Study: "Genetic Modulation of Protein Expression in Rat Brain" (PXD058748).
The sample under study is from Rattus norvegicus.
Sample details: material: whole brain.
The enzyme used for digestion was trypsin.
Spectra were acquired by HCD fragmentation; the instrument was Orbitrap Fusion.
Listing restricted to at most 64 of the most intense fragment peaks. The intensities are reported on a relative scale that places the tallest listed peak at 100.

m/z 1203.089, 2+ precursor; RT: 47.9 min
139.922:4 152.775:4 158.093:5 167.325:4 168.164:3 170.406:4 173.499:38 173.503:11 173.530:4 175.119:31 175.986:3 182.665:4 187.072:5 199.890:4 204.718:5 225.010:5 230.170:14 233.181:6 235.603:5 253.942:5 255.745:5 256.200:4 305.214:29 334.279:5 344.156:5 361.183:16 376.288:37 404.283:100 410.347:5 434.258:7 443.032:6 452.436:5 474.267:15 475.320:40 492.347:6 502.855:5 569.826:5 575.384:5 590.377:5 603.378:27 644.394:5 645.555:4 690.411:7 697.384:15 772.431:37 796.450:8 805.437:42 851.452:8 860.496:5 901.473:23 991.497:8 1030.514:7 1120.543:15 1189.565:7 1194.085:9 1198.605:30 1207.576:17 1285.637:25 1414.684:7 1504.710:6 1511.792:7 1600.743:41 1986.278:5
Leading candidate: (+304.21)-VAQSDGEESPAEEGQLLGER [99%]
Modifications: a TMTpro tag on the N-terminus
Calculated mass: 2404.1679 Da
Matched intensity: 72%
Bonds covered: 14 of 19
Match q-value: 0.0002
From protein: Protein transport protein Sec31A (Sec31a, Q9Z2Q1)
Location: 523-542
Residues whose order the peaks leave open: G6-E7, P10-A11, G14-L16, G18-E19
Annotation: 158.093 -> y1-NH3, 175.119 -> y1, 187.072 -> GE internal, 305.214 -> whole tag, 344.156 -> y3-NH3, 361.183 -> y3, 376.288 -> a1, 404.283 -> b1, 474.267 -> y4, 475.320 -> b2, 575.384 -> a3, 603.378 -> b3, 690.411 -> b4, 772.431 -> y7, 805.437 -> b5, 901.473 -> y8, 991.497 -> b7, 1030.514 -> y9, 1120.543 -> b8, 1189.565 -> b9-H2O, 1194.085 -> p-H2O(2+), 1198.605 -> y11, 1207.576 -> b9, 1285.637 -> y12, 1414.684 -> y13, 1504.710 -> b12, 1600.743 -> y15